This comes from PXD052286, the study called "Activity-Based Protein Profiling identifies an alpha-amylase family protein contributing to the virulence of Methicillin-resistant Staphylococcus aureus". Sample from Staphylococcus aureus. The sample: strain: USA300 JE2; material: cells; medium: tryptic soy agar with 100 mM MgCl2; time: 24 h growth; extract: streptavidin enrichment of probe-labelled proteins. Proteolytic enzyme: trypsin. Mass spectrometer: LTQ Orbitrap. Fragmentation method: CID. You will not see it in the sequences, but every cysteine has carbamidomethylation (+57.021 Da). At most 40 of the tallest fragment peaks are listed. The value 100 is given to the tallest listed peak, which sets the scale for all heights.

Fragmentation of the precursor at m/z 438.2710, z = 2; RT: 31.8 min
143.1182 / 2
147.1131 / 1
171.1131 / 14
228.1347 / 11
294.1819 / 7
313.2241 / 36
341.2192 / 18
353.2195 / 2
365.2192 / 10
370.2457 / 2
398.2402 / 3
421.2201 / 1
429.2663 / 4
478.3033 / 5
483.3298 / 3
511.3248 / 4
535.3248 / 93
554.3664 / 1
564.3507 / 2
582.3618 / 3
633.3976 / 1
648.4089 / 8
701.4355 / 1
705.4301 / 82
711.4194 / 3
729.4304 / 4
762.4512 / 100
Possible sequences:
#1 IGGIGLAFK	0.99
Molecular formula: C42H70N10O10
Mass error: -0.2 ppm
Share of listed intensity explained: 99%
Bonds covered: 8 of 8
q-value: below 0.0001
Protein's organism: Staphylococcus aureus
Fragment matches:
147.1131 → y(1)+
294.1819 → y(2)+
365.2192 → y(3)+
478.3033 → y(4)+
535.3248 → y(5)+
648.4089 → y(6)+
705.4301 → y(7)+
353.2195 → y(7)++
762.4512 → y(8)+
171.1131 → b(2)+
228.1347 → b(3)+
341.2192 → b(4)+
398.2402 → b(5)+
511.3248 → b(6)+
582.3618 → b(7)+
729.4304 → b(8)+
564.3507 → b(7)-H2O+
711.4194 → b(8)-H2O+
143.1182 → a(2)+
313.2241 → a(4)+
370.2457 → a(5)+
483.3298 → a(6)+
554.3664 → a(7)+
701.4355 → a(8)+
429.2663 → precursor-H2O++